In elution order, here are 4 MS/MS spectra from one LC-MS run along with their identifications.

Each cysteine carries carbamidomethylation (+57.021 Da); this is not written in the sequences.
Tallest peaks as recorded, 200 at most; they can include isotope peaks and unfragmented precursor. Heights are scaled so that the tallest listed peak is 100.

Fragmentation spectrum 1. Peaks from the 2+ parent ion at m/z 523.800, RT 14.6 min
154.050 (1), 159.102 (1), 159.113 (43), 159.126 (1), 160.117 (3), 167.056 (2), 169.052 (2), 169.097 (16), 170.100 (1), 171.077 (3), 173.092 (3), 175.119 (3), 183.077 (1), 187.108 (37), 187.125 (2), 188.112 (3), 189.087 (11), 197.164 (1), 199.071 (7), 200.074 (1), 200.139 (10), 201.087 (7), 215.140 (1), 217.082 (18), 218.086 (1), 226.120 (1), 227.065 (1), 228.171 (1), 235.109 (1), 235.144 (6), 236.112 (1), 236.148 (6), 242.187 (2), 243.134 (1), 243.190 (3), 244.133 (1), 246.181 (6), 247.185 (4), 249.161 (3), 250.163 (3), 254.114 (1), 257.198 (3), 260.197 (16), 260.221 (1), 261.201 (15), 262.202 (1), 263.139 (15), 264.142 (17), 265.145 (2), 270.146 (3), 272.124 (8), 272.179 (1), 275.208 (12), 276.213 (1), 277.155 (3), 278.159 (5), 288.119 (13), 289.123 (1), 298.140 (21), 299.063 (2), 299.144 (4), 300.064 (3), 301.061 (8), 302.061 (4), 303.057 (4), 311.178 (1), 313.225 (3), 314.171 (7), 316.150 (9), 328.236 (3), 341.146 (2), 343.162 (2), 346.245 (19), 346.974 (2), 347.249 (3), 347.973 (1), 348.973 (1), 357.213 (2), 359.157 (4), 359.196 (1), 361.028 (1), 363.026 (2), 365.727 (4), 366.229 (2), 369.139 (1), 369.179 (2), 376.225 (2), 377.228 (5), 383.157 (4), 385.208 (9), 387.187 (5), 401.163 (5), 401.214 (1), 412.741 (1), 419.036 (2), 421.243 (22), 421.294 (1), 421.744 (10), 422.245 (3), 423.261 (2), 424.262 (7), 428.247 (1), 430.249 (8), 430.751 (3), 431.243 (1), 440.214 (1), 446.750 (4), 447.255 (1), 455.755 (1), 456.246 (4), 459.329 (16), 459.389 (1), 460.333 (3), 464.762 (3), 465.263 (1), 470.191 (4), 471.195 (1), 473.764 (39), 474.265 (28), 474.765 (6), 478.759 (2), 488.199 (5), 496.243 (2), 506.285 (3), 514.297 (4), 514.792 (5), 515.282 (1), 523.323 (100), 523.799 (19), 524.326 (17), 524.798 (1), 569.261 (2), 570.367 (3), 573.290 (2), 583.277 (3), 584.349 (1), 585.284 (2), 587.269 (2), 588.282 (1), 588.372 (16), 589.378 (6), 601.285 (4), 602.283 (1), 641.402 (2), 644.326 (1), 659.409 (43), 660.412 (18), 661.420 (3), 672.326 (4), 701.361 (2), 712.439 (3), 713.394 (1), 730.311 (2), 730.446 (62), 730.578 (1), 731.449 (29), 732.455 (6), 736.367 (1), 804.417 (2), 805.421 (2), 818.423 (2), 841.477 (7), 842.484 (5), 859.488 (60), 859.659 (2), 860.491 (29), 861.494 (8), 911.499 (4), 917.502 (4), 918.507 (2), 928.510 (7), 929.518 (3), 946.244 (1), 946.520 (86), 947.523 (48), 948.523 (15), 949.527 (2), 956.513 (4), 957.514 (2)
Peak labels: {"275.208": "y2 +KK", "346.245": "y3 +A", "459.329": "y4 +I", "588.372": "y5 +E", "659.409": "y6 +A", "730.446": "y7 +A", "365.727": "y7++", "859.488": "y8 +E", "430.249": "y8++", "946.520": "y9 +S", "473.764": "y9++", "187.108": "b2 +VS", "316.150": "b3 +E", "387.187": "b4 +A", "587.269": "b6 +AE", "257.198": "y2-H2O", "328.236": "y3-H2O", "570.367": "y5-H2O", "641.402": "y6-H2O", "712.439": "y7-H2O", "357.213": "y7-NH3++", "841.477": "y8-H2O", "421.243": "y8-H2O++", "928.510": "y9-H2O", "464.762": "y9-H2O++", "169.097": "b2-H2O", "298.140": "b3-H2O", "369.179": "b4-H2O", "440.214": "b5-H2O", "569.261": "b6-H2O", "159.113": "a2", "514.297": "precursor-H2O++", "173.092": "internal EA-CO", "183.077": "internal EA-H2O", "189.087": "internal SE-CO", "199.071": "internal SE-H2O", "200.139": "internal AK", "201.087": "internal EA", "215.140": "internal EI-CO", "217.082": "internal SE", "243.134": "internal EI", "254.114": "internal EAA-H2O", "272.124": "internal EAA", "288.119": "internal SEA", "313.225": "internal IAK", "314.171": "internal AEI", "359.157": "internal SEAA", "385.208": "internal AAEI", "401.163": "internal EAAE", "160.117": "a2 iso1", "170.100": "b2-H2O iso1", "188.112": "b2 iso1", "200.074": "internal SE-H2O iso1", "218.086": "internal SE iso1", "276.213": "y2 iso1", "289.123": "internal SEA iso1", "299.144": "b3-H2O iso1", "347.249": "y3 iso1", "366.229": "y7++ iso1", "421.744": "y8-H2O++ iso1", "422.245": "y8-H2O++ iso2", "430.751": "y8++ iso1", "460.333": "y4 iso1", "465.263": "y9-H2O++ iso1", "474.265": "y9++ iso1", "474.765": "y9++ iso2", "589.378": "y5 iso1", "660.412": "y6 iso1", "661.420": "y6 iso2", "731.449": "y7 iso1", "732.455": "y7 iso2", "842.484": "y8-H2O iso1", "860.491": "y8 iso1", "861.494": "y8 iso2", "929.518": "y9-H2O iso1", "947.523": "y9 iso1", "948.523": "y9 iso2", "949.527": "y9 iso3"}
Top candidate: VSEAAEIAKK with an M+1 precursor, probability 99%
Formula: C45H80N12O16; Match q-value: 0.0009

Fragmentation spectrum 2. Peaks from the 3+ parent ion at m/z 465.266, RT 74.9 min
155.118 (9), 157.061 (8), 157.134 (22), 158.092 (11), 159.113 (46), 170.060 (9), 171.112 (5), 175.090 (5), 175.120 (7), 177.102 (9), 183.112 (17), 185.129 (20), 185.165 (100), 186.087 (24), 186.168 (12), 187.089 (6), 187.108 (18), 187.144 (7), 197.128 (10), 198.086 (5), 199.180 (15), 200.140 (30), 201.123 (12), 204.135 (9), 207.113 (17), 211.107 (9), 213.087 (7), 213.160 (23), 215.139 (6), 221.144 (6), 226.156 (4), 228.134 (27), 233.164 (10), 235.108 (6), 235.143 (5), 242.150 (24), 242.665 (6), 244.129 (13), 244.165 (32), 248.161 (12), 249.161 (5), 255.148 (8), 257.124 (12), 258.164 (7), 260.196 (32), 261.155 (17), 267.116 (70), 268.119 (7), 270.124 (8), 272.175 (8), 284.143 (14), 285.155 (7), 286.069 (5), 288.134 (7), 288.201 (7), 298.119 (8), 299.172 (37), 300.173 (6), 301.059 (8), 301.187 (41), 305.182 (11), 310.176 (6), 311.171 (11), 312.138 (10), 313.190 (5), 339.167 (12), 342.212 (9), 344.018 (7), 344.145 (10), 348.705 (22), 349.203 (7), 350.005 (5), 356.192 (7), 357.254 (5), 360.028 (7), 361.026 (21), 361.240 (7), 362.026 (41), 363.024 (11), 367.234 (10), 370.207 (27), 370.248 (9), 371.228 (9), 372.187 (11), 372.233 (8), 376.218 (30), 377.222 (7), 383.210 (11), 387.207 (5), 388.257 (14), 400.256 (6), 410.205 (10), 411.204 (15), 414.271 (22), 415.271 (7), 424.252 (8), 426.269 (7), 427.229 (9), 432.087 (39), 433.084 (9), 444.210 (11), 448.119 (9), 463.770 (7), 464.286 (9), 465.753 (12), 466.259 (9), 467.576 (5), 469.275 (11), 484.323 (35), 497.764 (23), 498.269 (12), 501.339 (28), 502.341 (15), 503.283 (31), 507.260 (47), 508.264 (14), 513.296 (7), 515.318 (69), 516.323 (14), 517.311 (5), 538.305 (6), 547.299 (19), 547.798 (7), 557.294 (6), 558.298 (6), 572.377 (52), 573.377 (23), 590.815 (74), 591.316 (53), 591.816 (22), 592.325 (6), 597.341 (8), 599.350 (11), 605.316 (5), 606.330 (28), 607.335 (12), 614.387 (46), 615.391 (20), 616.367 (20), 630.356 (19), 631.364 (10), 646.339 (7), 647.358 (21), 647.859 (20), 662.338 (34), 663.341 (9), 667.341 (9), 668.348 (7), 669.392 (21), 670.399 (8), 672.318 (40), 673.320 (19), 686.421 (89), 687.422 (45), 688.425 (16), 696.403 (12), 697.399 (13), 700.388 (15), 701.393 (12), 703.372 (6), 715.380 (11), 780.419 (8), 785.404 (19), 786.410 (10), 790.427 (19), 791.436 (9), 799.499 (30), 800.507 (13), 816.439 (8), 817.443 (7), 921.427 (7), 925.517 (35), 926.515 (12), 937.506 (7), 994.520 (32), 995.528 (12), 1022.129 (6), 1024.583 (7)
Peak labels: {"260.196": "y2 +LK", "605.316": "y5 +DET", "662.338": "y6 +G", "790.427": "y7 +K", "937.506": "y8 +F", "994.520": "y9 +G", "497.764": "y9++", "547.299": "y10++ +V", "590.815": "y11++ +S", "647.358": "y12++ +I", "213.160": "b2 +VI", "387.207": "y7-NH3++", "185.165": "a2", "186.168": "a2 iso1", "498.269": "y9++ iso1", "547.798": "y10++ iso1", "591.316": "y11++ iso1", "591.816": "y11++ iso2", "647.859": "y12++ iso1", "663.341": "y6 iso1", "791.436": "y7 iso1", "995.528": "y9 iso1"}
Top candidate: VISVGFKGDETLK with an M+1 precursor, probability 99%
Formula: C63H105N15O20; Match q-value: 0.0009

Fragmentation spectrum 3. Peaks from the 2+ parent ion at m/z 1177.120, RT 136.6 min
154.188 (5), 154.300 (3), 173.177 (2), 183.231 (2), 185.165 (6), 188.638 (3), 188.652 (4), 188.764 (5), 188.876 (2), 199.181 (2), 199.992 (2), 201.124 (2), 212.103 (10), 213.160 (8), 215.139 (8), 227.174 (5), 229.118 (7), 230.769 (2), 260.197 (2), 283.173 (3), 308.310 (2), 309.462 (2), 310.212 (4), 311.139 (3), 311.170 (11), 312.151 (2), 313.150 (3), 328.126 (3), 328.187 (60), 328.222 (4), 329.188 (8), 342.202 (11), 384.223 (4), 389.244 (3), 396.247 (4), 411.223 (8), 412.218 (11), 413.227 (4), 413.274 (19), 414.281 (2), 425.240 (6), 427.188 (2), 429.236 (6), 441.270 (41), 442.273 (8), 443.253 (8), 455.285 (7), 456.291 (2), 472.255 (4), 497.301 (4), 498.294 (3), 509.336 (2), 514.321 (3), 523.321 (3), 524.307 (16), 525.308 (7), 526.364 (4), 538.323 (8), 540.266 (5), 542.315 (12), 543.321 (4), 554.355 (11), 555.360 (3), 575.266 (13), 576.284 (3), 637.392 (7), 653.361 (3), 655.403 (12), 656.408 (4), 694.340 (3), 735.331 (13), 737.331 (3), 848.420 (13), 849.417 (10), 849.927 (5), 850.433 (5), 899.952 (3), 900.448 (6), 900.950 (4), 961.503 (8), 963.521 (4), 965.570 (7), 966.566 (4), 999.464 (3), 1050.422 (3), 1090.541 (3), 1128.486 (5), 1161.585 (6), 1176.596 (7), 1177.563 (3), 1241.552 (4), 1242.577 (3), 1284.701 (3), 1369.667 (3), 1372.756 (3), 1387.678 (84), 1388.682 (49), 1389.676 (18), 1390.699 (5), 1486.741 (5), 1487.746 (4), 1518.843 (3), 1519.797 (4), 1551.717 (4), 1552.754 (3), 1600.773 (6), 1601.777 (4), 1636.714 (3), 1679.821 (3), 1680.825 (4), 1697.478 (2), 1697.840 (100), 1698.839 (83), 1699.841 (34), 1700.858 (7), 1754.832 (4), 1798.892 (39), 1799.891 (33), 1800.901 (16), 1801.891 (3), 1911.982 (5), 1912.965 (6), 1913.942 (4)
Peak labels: {"260.197": "y2 +IK", "389.244": "y3 +E", "735.331": "y6 +CGE", "848.420": "y7 +L", "961.503": "y8 +I", "1090.541": "y9 +E", "1161.585": "y10 +A", "1387.678": "y12 +PE", "694.340": "y12++", "1486.741": "y13 +V", "1600.773": "y14 +N", "1697.840": "y15 +P", "1798.892": "y16 +T", "899.952": "y16++", "1911.982": "y17 +I", "213.160": "b2 +IV", "328.187": "b3 +D", "441.270": "b4 +L", "554.355": "b5 +I", "655.403": "b6 +T", "965.570": "b9 +PNV", "1369.667": "y12-H2O", "1679.821": "y15-H2O", "1680.825": "y15-NH3", "637.392": "b6-H2O", "185.165": "a2", "413.274": "a4", "526.364": "a5", "199.181": "internal LI-CO", "201.124": "internal DL-CO", "212.103": "internal PN", "215.139": "internal IT", "227.174": "internal LI", "229.118": "internal DL", "310.212": "internal LIT-H2O", "311.170": "internal PNV", "313.150": "internal TPN", "328.222": "internal LIT", "342.202": "internal DLI", "412.218": "internal TPNV", "443.253": "internal DLIT", "540.266": "internal PEAEI", "329.188": "b3 iso1", "414.281": "a4 iso1", "442.273": "b4 iso1", "555.360": "b5 iso1", "656.408": "b6 iso1", "849.417": "y7 iso1", "900.448": "y16++ iso1", "900.950": "y16++ iso2", "966.566": "b9 iso1", "1388.682": "y12 iso1", "1389.676": "y12 iso2", "1487.746": "y13 iso1", "1601.777": "y14 iso1", "1698.839": "y15 iso1", "1699.841": "y15 iso2", "1700.858": "y15 iso3", "1799.891": "y16 iso1", "1800.901": "y16 iso2", "1801.891": "y16 iso3"}
Top candidate: IVDLITPNVPEAEILCGEEIK with an M+1 precursor, probability 99%
Formula: C104H174N24O35S; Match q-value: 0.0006

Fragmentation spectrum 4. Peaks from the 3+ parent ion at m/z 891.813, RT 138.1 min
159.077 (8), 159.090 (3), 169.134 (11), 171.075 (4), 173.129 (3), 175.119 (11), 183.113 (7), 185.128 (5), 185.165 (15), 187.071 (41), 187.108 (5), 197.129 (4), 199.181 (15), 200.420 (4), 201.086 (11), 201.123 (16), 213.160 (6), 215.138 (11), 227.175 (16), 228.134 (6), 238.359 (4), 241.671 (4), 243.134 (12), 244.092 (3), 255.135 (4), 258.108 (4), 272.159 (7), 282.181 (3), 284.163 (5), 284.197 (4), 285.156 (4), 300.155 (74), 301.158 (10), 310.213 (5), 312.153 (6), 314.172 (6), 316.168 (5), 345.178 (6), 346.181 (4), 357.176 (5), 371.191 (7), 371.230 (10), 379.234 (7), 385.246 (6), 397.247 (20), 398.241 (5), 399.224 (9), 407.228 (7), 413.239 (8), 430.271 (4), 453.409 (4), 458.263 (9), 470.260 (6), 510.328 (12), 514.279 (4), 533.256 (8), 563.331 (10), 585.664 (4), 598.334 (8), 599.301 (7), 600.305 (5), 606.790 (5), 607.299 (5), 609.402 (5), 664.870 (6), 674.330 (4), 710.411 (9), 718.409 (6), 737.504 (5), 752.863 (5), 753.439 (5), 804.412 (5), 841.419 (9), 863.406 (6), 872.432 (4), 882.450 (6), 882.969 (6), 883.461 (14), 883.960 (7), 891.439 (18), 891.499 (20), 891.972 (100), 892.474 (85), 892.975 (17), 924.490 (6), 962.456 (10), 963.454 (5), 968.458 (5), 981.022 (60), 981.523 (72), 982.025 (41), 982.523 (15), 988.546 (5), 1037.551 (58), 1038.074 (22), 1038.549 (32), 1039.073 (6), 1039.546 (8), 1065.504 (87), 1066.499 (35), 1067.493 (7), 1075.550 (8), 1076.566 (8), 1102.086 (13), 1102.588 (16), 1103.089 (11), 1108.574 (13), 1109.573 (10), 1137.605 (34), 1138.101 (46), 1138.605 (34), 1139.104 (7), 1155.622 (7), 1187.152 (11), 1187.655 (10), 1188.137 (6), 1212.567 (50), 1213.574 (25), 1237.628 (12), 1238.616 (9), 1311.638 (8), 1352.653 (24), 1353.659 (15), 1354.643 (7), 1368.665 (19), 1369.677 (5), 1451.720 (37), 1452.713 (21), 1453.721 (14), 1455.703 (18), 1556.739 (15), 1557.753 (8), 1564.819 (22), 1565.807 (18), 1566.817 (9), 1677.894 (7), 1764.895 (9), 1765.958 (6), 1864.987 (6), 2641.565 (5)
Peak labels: {"407.228": "y3 +PYK", "563.331": "y4 +R", "841.419": "y6 +YD", "1037.551": "y8 +PV", "1108.574": "y9 +A", "1237.628": "y10 +E", "1352.653": "y11 +D", "1451.720": "y12 +V", "1677.894": "y14 +LI", "1764.895": "y15 +S", "882.969": "y15++", "981.022": "y17++ +PV", "1102.086": "y19++ +EL", "1137.605": "y20++ +A", "1187.152": "y21++ +V", "187.071": "b2 +GE", "300.155": "b3 +L", "399.224": "b4 +V", "470.260": "b5 +A", "599.301": "b6 +E", "159.077": "a2", "272.159": "a3", "371.230": "a4", "169.134": "internal PV-CO", "173.129": "internal SL-CO", "183.113": "internal SL-H2O", "185.165": "internal LV-CO", "187.108": "internal VS", "197.129": "internal PV", "199.181": "internal LI-CO", "201.086": "internal AE", "201.123": "internal SL", "213.160": "internal LV", "215.138": "internal EL-CO", "227.175": "internal LI", "243.134": "internal EL", "284.163": "internal PVS", "284.197": "internal LVA", "310.213": "internal LPV", "314.172": "internal AEL", "397.247": "internal LPVS", "413.239": "internal ELVA", "510.328": "internal PVSLI", "301.158": "b3 iso1", "600.305": "b6 iso1", "981.523": "y17++ iso1", "982.025": "y17++ iso2", "982.523": "y17++ iso3", "1038.549": "y8 iso1", "1039.546": "y8 iso2", "1102.588": "y19++ iso1", "1103.089": "y19++ iso2", "1109.573": "y9 iso1", "1138.101": "y20++ iso1", "1138.605": "y20++ iso2", "1139.104": "y20++ iso3", "1187.655": "y21++ iso1", "1353.659": "y11 iso1", "1452.713": "y12 iso1", "1453.721": "y12 iso2"}
Top candidate: GELVAELPVSLIVDEAPVYDRPYK with an M+1 precursor, probability 99%
Formula: C123H194N28O38; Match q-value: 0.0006

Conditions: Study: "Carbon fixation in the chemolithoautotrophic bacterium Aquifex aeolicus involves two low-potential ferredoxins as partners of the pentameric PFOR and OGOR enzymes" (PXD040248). The sample was taken from Aquifex aeolicus. Sample details: strain: VF5; material: cells; medium: SME mineral medium with H2/CO2 and thiosulfate; time: late exponential phase; extract: soluble fraction. Protein cleavage by trypsin. Measured on Q Exactive (HCD).